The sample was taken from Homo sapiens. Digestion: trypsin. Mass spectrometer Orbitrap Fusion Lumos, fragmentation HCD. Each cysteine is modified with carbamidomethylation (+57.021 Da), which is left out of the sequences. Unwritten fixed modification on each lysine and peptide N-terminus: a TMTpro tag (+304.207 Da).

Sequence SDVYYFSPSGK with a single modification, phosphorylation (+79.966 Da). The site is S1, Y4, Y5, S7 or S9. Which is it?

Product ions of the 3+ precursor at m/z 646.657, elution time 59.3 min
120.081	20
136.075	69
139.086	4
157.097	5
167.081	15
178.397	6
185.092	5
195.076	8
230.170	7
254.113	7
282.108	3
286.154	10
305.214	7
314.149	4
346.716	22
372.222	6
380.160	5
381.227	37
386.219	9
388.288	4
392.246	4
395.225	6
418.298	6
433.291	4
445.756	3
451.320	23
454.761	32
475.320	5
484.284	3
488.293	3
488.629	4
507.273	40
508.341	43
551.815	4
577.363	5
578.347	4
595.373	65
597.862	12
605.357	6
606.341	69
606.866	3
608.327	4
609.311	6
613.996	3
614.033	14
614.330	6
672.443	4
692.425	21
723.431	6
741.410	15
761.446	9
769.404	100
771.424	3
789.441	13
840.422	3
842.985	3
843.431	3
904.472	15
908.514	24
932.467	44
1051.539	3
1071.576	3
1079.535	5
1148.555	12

Modification site S7, peptide SDVYYFS[Phospho]PSGK. b5 at 932.467 and b6 at 1079.535 will fit S7 but will not fit Y5. Take y4++ at 346.716, y3 at 595.373 and y4 at 692.425: this evidence fits S7 and not S9. Fits S7, not Y4: b4 at 769.404, b5 at 932.467 and b6 at 1079.535.

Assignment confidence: confident, 99%
Annotated peaks: imm(F) = 120.08; imm(Y) = 136.08; int PS-CO = 157.10; int PS-H2O = 167.08; int PS = 185.09; tag ion = 305.21; y4++ = 346.72; y5-H3PO4++ = 381.23; b1 = 392.25; y1 = 451.32; y6-H3PO4++ = 454.76; b2 = 507.27; y2 = 508.34; y3-H2O = 577.36; a3 = 578.35; y3 = 595.37; b3 = 606.34; p-H3PO4+++ = 614.00; y4 = 692.43; a4 = 741.41; y5-H3PO4 = 761.45; b4 = 769.40; a5 = 904.47; y6-H3PO4 = 908.51; b5 = 932.47; a6 = 1051.54; y7-H3PO4 = 1071.58; b6 = 1079.54; b7-H3PO4 = 1148.56